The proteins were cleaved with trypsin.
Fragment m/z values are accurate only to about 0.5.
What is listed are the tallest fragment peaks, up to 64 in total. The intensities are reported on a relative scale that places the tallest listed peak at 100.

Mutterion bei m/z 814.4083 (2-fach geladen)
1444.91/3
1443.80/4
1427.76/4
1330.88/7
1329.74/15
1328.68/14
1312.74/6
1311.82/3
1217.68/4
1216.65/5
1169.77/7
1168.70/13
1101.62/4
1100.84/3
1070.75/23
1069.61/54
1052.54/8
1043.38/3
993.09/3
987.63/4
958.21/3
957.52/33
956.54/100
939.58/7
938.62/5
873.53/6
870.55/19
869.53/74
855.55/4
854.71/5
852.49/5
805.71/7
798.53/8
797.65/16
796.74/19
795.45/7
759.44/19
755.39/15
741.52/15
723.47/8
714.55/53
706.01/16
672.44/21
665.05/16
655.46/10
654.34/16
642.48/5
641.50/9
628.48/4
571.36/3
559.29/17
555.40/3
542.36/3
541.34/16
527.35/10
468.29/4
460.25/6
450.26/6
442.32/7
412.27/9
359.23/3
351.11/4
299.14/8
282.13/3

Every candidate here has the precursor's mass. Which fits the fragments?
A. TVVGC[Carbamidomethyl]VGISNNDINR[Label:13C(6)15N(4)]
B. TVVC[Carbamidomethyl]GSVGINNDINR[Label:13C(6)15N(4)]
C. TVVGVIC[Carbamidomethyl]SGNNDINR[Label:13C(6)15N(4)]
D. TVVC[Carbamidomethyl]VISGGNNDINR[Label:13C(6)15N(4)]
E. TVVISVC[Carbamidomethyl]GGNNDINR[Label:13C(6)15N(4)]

Choice D, TVVC[Carbamidomethyl]VISGGNNDINR[Label:13C(6)15N(4)].

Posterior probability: 99%
Labelled peaks:
m/z 956.54: y9
m/z 869.53: y8
m/z 1069.61: y10
m/z 714.55: y13++
m/z 957.52: y9 iso1
m/z 1070.75: y10 iso1
m/z 672.44: b6
m/z 870.55: y8 iso1
m/z 759.44: b7
m/z 559.29: b5
m/z 654.34: b6-H2O
m/z 541.34: b5-H2O
m/z 665.05: y12++
m/z 1329.74: b13
m/z 755.39: y6
m/z 741.52: b7-H2O
m/z 1328.68: y12
m/z 1168.70: y11
m/z 527.35: y4
m/z 641.50: y5
m/z 412.27: y3
m/z 299.14: y2
m/z 1052.54: y10-NH3
m/z 939.58: y9-NH3
m/z 1169.77: y11 iso1
m/z 795.45: y7-NH3
m/z 1330.88: b13 iso1
m/z 442.32: b4-H2O
m/z 1312.74: b13-NH3
m/z 460.25: b4
m/z 873.53: b9
m/z 938.62: y9-H2O
m/z 852.49: y8-NH3
m/z 1216.65: b12
m/z 642.48: y5 iso1
m/z 987.63: b10
m/z 1101.62: b11
m/z 1217.68: b12 iso1
m/z 1443.80: b14
m/z 1427.76: y13
m/z 1444.91: b14 iso1